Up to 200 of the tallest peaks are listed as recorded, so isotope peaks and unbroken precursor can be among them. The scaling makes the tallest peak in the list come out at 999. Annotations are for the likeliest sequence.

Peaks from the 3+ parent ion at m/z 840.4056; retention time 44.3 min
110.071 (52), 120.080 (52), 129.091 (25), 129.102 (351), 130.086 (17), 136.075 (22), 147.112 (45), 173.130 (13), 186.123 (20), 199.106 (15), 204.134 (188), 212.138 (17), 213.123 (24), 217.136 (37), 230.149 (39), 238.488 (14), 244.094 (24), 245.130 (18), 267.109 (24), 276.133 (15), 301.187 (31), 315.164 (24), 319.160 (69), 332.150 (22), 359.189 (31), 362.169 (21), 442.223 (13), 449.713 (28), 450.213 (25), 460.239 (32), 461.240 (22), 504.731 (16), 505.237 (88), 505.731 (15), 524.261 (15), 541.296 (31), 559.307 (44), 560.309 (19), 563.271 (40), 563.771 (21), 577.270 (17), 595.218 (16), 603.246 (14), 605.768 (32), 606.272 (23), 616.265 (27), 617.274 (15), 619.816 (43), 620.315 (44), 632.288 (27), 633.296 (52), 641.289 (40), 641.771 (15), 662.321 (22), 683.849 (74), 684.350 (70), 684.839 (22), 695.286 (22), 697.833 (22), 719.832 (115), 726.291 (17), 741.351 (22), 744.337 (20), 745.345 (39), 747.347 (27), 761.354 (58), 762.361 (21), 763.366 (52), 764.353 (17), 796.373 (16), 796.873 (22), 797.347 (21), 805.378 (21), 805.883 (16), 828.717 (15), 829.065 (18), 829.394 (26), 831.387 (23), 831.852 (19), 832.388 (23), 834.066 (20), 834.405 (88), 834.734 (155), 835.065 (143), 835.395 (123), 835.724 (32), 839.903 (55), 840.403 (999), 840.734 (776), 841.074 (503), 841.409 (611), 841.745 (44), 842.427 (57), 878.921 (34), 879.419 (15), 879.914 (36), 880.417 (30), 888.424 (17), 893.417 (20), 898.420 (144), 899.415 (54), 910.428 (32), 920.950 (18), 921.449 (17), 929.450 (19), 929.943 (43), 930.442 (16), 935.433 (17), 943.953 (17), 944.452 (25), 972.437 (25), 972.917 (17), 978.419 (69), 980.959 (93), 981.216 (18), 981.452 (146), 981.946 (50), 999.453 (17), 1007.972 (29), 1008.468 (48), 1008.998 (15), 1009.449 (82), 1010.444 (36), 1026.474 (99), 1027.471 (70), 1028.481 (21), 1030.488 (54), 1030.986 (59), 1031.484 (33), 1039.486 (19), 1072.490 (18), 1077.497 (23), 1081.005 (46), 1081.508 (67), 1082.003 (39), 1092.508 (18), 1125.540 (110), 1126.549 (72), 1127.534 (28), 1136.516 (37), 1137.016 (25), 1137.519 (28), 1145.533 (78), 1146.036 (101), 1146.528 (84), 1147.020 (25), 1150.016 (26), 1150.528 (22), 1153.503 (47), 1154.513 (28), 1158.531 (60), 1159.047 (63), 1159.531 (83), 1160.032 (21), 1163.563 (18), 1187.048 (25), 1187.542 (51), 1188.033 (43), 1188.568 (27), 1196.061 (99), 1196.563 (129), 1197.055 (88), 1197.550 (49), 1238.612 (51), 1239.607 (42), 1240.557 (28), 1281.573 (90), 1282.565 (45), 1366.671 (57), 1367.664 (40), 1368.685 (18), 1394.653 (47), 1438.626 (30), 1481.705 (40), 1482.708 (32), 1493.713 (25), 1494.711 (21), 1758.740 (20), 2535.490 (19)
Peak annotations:
147.112 → y1 +K
204.134 → y2 +G
319.160 → y3 +D
505.237 → y4 +W
633.296 → y5 +Q
761.354 → y6 +Q
898.420 → y7 +H
449.713 → y7++
1026.474 → y8 +Q
1125.540 → y9 +V
563.271 → y9++
1238.612 → y10 +L
619.816 → y10++
1366.671 → y12 +GA
683.849 → y12++
1481.705 → y13 +D
741.351 → y13++
805.378 → y14++ +Q
878.921 → y15++ +F
929.450 → y16++ +T
980.959 → y17++ +C
1030.488 → y18++ +V
1081.005 → y19++ +T
1145.533 → y20++ +E
1196.061 → y21++ +T
230.149 → b2 +KT
359.189 → b3 +E
460.239 → b4 +T
559.307 → b5 +V
662.321 → b6 +C
763.366 → b7 +T
910.428 → b8 +F
1153.503 → b10 +QD
577.270 → b10++
605.768 → b11++ +G
1281.573 → b12 +A
641.289 → b12++
1394.653 → b13 +L
697.833 → b13++
1493.713 → b14 +V
879.914 → b16++ +QH
943.953 → b17++ +Q
1007.972 → b18++ +Q
1158.531 → b20++ +WD
1187.048 → b21++ +G
129.102 → y1-H2O
130.086 → y1-NH3
186.123 → y2-H2O
616.265 → y5-NH3
744.337 → y6-NH3
1008.468 → y8-H2O
1009.449 → y8-NH3
504.731 → y8-H2O++
796.373 → y14-H2O++
796.873 → y14-NH3++
972.437 → y17-NH3++
1072.490 → y19-NH3++
1136.516 → y20-H2O++
1187.542 → y21-NH3++
212.138 → b2-H2O
213.123 → b2-NH3
442.223 → b4-H2O
541.296 → b5-H2O
745.345 → b7-H2O
893.417 → b8-NH3
632.288 → b12-H2O++
935.433 → b17-NH3++
999.453 → b18-NH3++
1092.508 → b19-NH3++
1150.016 → b20-NH3++
834.405 → precursor-H2O+++
834.734 → precursor-NH3+++
840.403 → precursor+++
244.094 → internal QD
276.133 → internal FQ
110.071 → immonium H
120.080 → immonium F
450.213 → y7++ 13C
560.309 → b5 13C
563.771 → y9++ 13C
606.272 → b11++ 13C
617.274 → y5-NH3 13C
620.315 → y10++ 13C
684.350 → y12++ 13C
762.361 → y6 13C
805.883 → y14++ 13C
835.065 → precursor-NH3+++ 13C
835.395 → precursor-NH3+++ 13C2
835.724 → precursor-NH3+++ 13C3
840.734 → precursor+++ 13C
841.074 → precursor+++ 13C2
841.409 → precursor+++ 13C3
879.419 → y15++ 13C
880.417 → b16++ 13C
944.452 → b17++ 13C
981.452 → y17++ 13C
981.946 → y17++ 13C2
1027.471 → y8 13C
1028.481 → y8 13C2
1030.986 → y18++ 13C
1031.484 → y18++ 13C2
1081.508 → y19++ 13C
1082.003 → y19++ 13C2
1126.549 → y9 13C
1137.016 → y20-H2O++ 13C
1137.519 → y20-H2O++ 13C2
1146.036 → y20++ 13C
1146.528 → y20++ 13C2
1147.020 → y20++ 13C3
1150.528 → b20-NH3++ 13C
1154.513 → b10 13C
1188.033 → y21-NH3++ 13C
1196.563 → y21++ 13C
1197.055 → y21++ 13C2
1197.550 → y21++ 13C3
1239.607 → y10 13C
1367.664 → y12 13C
1482.708 → y13 13C
1494.711 → b14 13C
Potential peptides:
1. KTETVCTFQDGALVQHQQWDGK: 99%
PTMs: none
Molecular formula: C109H167N31O36S
Calculated monoisotopic mass: 2518.1911 Da
Mass error: +1.5 ppm
Matched intensity: 84%
Protein: Fatty acid-binding protein 5 (Fabp5, Q05816)
Protein positions: 82-103
Precursor neutral mass: 2518.195 Da

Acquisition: Derived from Mus musculus. The study asks how loss of TNFα in muscle affects myoblast differentiation and which proteins in the TNFα pathway change. Primary myoblasts from floxed control and TNFα conditional knockout mice were differentiated for 2 days, and their nuclear and cytoplasmic proteins were profiled separately. Sample details: material: primary myoblasts; genotype: floxed control (Tnf flox); time: 2 days differentiation; extract: cytoplasmic protein fraction. The peptides come from proteins digested with trypsin. Mass spectrometer: Orbitrap Exploris 480. Fragmentation method: HCD.